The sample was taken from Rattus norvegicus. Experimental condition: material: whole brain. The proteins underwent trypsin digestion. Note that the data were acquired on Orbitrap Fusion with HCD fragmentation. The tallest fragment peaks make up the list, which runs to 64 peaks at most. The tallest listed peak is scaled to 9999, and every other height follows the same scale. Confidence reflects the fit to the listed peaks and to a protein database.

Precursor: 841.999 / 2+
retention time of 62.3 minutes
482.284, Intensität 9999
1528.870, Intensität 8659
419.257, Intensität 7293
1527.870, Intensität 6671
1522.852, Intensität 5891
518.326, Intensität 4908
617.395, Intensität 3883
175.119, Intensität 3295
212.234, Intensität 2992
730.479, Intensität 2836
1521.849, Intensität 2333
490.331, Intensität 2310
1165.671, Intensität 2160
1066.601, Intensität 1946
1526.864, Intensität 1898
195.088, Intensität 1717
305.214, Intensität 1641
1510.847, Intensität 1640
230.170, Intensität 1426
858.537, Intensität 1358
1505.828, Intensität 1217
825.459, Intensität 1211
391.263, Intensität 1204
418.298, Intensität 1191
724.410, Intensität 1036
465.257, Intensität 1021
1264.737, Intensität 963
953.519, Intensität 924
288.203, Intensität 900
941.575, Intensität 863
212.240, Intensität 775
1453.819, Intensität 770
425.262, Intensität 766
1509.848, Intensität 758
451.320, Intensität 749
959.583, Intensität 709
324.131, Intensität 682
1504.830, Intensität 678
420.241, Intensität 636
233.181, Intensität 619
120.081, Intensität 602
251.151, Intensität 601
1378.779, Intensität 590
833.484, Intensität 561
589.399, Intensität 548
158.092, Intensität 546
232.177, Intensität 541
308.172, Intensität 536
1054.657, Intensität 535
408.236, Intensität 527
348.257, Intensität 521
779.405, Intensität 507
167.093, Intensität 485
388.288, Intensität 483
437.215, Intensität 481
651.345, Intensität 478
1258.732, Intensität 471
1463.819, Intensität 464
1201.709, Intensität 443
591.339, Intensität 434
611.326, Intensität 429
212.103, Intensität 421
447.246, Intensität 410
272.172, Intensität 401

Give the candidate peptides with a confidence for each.
[TMTpro]-NVVLQTLEGHLR (0.99)

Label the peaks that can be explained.
| m/z | ion |
|---|---|
| 158.092 | y1-NH3 |
| 167.093 | internal GH-CO |
| 175.119 | y1 |
| 195.088 | internal GH |
| 251.151 | internal HL |
| 288.203 | y2 |
| 305.214 | cleaved tag |
| 308.172 | internal GHL |
| 324.131 | internal EGH |
| 391.263 | a1 |
| 408.236 | y3-NH3 |
| 419.257 | b1 |
| 425.262 | y3 |
| 437.215 | internal LEGH |
| 465.257 | y4-NH3 |
| 482.284 | y4 |
| 490.331 | a2 |
| 518.326 | b2 |
| 589.399 | a3 |
| 611.326 | y5 |
| 617.395 | b3 |
| 724.410 | y6 |
| 730.479 | b4 |
| 825.459 | y7 |
| 833.484 | precursor-NH3 2+ |
| 858.537 | b5 |
| 941.575 | b6-H2O |
| 953.519 | y8 |
| 959.583 | b6 |
| 1054.657 | b7-H2O |
| 1066.601 | y9 |
| 1165.671 | y10 |
| 1201.709 | b8 |
| 1258.732 | b9 |
| 1264.737 | y11 |

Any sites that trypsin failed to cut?
Missed cleavages: none.

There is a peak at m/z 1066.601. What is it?
Peak m/z 1066.601 -> y9: the last 9 residues (LQTLEGHLR), charge 1+.

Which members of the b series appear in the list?
b1, b2, b3, b4, b5, b6, b8 and b9.

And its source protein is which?
Flotillin-2 (Flot2, Q9Z2S9), residues 101 to 112.